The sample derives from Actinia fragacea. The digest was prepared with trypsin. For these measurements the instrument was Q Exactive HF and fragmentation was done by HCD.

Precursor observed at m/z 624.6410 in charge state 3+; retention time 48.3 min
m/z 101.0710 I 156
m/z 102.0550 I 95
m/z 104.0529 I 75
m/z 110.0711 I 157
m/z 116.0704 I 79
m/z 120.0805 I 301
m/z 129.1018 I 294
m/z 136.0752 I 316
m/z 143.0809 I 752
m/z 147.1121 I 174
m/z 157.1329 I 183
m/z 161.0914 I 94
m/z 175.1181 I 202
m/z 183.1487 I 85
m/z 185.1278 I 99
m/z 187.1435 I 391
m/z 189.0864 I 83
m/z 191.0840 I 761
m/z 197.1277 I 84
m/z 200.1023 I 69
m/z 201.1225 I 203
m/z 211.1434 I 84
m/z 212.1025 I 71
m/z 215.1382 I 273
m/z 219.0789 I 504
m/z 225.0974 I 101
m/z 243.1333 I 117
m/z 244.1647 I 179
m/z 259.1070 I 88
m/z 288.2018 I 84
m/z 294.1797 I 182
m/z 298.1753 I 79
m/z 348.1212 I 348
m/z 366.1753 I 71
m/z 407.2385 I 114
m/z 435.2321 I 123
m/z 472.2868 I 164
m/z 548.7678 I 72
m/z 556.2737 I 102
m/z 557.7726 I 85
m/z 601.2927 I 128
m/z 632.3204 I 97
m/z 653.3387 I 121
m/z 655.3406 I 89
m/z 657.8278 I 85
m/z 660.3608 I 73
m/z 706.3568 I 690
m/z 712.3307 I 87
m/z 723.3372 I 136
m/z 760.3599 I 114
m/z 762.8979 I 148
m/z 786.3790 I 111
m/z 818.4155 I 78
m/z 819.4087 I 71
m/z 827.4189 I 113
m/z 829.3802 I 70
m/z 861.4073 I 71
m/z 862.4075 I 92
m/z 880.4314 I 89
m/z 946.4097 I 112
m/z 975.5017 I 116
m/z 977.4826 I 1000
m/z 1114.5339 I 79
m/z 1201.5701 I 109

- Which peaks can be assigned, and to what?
  175.12 (y1 +R) | 472.29 (y4 +PVT) | 880.43 (y7 +NYM) | 977.48 (y8 +P) | 1114.53 (y9 +H) | 557.77 (y9^2+) | 1201.57 (y10 +S) | 601.29 (y10^2+) | 657.83 (y11^2+ +I) | 706.36 (y12^2+ +P) | 762.90 (y13^2+ +L) | 827.42 (y14^2+ +E) | 219.08 (b2 +SM) | 348.12 (b3 +E) | 548.77 (y9-18^2+) | 818.42 (y14-18^2+) | 191.08 (a2) | 183.15 (int(LP-28)) | 197.13 (int(PV)) | 201.12 (int(IS)) | 211.14 (int(LP)) | 212.10 (int(PN)) | 215.14 (int(EL-28)) | 225.10 (int(SH)) | 243.13 (int(EL)) | 298.18 (int(PIS)) | 435.23 (int(PISH)) | 102.06 (imm E) | 104.05 (imm M) | 110.07 (imm H) | 136.08 (imm Y)

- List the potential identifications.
  SMELPISHPNYMPVTR (prob. 99%)